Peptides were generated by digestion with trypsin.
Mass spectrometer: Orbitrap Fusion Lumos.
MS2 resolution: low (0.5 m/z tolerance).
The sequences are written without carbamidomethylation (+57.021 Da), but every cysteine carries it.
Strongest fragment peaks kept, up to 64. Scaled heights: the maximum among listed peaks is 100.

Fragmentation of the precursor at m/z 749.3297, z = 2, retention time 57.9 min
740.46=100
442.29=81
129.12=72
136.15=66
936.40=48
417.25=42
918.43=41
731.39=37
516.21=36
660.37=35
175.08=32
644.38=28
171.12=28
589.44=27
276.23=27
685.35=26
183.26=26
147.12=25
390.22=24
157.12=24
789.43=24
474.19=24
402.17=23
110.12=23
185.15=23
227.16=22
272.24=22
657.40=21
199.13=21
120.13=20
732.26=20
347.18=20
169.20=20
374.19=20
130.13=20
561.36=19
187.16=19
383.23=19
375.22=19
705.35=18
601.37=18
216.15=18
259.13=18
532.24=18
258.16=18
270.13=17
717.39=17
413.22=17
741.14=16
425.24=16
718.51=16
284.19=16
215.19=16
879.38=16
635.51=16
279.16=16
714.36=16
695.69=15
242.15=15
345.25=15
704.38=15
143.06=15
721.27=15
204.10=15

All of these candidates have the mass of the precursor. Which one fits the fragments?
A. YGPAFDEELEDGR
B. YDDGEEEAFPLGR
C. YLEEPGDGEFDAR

It's B: YDDGEEEAFPLGR. b and y ion matches: 4 for A, 8 for B and 2 for C.

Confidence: secure, 99%
Peak annotations: 120.13 = Imm-F, 157.12 = y1-H2O, 175.08 = y1, 279.16 = b2, 345.25 = y3, 425.24 = y4-NH3, 442.29 = y4, 589.44 = y5, 660.37 = y6, 740.46 = p-H2O^2, 789.43 = y7, 918.43 = y8